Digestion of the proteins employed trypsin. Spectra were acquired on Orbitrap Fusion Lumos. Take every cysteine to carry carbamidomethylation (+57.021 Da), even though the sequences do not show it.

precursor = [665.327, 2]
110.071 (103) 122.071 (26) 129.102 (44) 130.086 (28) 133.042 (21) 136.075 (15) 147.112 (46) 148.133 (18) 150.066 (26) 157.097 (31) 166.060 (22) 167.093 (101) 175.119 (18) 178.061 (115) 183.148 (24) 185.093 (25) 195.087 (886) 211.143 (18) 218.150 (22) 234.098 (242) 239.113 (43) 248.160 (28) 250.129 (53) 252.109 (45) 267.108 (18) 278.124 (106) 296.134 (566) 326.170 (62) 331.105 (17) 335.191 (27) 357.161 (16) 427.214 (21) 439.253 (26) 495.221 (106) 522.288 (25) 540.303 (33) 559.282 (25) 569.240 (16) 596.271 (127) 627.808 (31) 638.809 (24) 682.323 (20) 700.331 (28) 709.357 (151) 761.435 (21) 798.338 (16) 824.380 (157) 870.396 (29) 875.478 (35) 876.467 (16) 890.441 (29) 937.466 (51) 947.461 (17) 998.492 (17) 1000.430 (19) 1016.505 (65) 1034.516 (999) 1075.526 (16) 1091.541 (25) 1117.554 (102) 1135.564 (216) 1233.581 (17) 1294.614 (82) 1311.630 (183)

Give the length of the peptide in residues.
The peptide is 12 residues long.

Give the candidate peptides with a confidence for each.
GHTPLDLTCSTK
Estimated probability: 99%
Other contenders: nothing close

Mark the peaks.
y(1) = 147.112 | y(2) = 248.160 | y(3) = 335.191 | y(4) = 495.221 | y(5) = 596.271 | y(6) = 709.357 | y(7) = 824.380 | y(8) = 937.466 | y(9) = 1034.516 | y(10) = 1135.564 | b(2) = 195.087 | b(3) = 296.134 | y(1)-H2O = 129.102 | y(1)-NH3 = 130.086 | y(9)-H2O = 1016.505 | y(10)-H2O = 1117.554 | y(10)-H2O^2 = 559.282 | y(11)-H2O^2 = 627.808 | b(3)-H2O = 278.124 | a(2) = 167.093 | PL-CO internal = 183.148 | PL internal = 211.143 | HT internal = 239.113 | PLD internal = 326.170 | PLDL internal = 439.253 | PLDLT internal = 540.303 | PLDLTC internal = 700.331 | imm H = 110.071 | imm C(cam) = 133.042

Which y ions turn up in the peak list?
y1, y2, y3, y4, y5, y6, y7, y8, y9 and y10.

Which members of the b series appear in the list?
b2 and b3.